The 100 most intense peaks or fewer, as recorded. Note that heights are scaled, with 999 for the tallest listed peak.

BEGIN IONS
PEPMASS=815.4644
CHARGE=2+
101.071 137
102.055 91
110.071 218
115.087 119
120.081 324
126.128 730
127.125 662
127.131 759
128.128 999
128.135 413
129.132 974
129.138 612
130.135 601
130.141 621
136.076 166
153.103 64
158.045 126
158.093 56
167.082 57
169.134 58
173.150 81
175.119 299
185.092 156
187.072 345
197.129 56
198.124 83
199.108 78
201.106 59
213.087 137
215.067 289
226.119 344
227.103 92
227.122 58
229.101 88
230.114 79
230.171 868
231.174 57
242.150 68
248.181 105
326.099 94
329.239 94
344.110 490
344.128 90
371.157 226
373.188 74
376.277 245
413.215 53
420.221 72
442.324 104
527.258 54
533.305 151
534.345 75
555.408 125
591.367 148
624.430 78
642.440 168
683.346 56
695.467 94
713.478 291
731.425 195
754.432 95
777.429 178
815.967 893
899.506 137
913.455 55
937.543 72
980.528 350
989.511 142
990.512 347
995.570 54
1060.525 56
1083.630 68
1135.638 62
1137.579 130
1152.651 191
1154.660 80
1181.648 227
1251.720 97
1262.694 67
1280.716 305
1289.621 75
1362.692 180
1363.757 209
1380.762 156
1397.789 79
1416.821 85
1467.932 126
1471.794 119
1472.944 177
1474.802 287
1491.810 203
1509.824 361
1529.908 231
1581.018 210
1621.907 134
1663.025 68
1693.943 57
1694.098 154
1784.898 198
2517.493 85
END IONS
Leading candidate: (tmt)-IK(succ)NVDC(cam)VLLAR (toss-up, 40%)
Peak annotations: 175.119 is y1; 731.425 is y6; 899.506 is b5; 158.093 is y1-NH3; 230.171 is intact tag; 126.128 is reporter; 127.125 is reporter; 127.131 is reporter; 128.128 is reporter; 128.135 is reporter; 129.132 is reporter; 129.138 is reporter; 130.135 is reporter; 130.141 is reporter; 231.174 is intact tag iso1

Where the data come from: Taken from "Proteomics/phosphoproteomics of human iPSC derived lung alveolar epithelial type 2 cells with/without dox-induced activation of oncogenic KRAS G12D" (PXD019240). Source organism: Homo sapiens. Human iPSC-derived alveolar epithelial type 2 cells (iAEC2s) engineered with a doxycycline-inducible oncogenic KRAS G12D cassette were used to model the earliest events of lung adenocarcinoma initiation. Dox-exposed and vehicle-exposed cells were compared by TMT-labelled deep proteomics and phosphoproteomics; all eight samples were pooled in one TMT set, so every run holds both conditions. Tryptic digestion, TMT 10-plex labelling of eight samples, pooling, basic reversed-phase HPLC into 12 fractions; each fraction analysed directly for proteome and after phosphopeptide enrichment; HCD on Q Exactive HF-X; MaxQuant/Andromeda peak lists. Enzyme used for proteolysis: trypsin. What were the spectra measured on? Q Exactive HF-X. The software merged each recognised isotope cluster into one peak at charge 1.